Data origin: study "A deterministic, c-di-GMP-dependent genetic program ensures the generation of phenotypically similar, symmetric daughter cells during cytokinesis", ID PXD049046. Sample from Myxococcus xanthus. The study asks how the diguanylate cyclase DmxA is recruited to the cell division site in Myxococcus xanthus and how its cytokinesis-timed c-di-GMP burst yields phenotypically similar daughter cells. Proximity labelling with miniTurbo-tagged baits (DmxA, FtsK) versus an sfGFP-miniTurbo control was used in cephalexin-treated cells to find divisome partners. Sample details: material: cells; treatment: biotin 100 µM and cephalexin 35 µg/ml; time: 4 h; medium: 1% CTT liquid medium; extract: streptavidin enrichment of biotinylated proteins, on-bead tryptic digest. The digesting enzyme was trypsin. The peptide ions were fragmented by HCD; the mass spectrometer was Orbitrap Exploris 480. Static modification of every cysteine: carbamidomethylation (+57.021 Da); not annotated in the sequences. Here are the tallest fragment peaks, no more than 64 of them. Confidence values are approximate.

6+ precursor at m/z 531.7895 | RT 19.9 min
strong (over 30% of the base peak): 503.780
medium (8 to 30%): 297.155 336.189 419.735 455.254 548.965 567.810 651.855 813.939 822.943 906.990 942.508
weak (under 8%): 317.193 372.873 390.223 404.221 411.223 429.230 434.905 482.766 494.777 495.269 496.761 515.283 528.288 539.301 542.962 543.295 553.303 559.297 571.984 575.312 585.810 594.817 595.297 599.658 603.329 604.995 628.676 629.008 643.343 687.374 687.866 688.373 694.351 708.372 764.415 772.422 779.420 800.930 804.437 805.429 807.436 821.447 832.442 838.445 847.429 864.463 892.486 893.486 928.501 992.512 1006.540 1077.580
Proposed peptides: {"VHKDDVLGQLNRPATPAAPAQPAGPRPNAAR": "confident"}
Mods: none
Precursor error: -1.0 ppm
Explained intensity: 82%
Backbone bonds with an ion: 17 of 30
Organism: Myxococcus xanthus
Residues the ladder does not order: V1-V6, N11-R12, P13-A14, P16-A17, G24-R26, P27-N28, A29-R31
Interpreted peaks:
* 297.155 = internal-PAQ
* 317.193 = y3+
* 336.189 = y10+++
* 404.221 = b7++
* 411.223 = y8-NH3++
* 419.735 = y8++
* 434.905 = y13+++
* 455.254 = y9++
* 495.269 = y10-NH3++
* 496.761 = b9++
* 503.780 = y10++
* 515.283 = b14+++
* 528.288 = y5+
* 548.965 = b15+++
* 553.303 = b10++
* 559.297 = y11-NH3++
* 567.810 = y11++
* 594.817 = y12-NH3++
* 603.329 = y12++
* 604.995 = b17+++
* 628.676 = b18+++
* 629.008 = b18+++ isotope
* 643.343 = y13-NH3++
* 651.855 = y13++
* 687.374 = y14++
* 688.373 = b12++
* 694.351 = b6+
* 764.415 = y7-NH3+
* 772.422 = b14++
* 807.436 = b7+
* 813.939 = b15-H2O++
* 822.943 = b15++
* 847.429 = b8-NH3+
* 864.463 = b8+
* 906.990 = b17++
* 942.508 = b18++
* 992.512 = b9+